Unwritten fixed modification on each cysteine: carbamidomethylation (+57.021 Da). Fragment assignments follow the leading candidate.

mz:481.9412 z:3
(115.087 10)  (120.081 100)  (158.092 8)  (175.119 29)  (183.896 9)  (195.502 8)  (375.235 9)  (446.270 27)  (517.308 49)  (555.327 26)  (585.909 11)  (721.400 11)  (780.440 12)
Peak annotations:
120.081,immonium F
158.092,y_1-NH3
175.119,y_1
375.235,y_3
446.270,y_4
517.308,y_5
555.327,b_5
721.400,y_7
780.440,b_8
ID: LRDLGPAGFAASLR
Probability correct: 0.99
Calculated mass: 1442.7994 Da
Precursor error: +1.6 ppm
Measured neutral mass: 1442.802 Da

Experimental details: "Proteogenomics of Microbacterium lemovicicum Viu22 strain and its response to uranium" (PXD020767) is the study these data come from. The material is from Microbacterium sp. LEw-1055. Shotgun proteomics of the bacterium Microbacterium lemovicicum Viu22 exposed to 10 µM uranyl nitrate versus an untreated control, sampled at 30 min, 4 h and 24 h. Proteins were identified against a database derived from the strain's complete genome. Recorded for this sample: strain: Viu22. Protease for the digest: trypsin. Acquired on Q Exactive HF.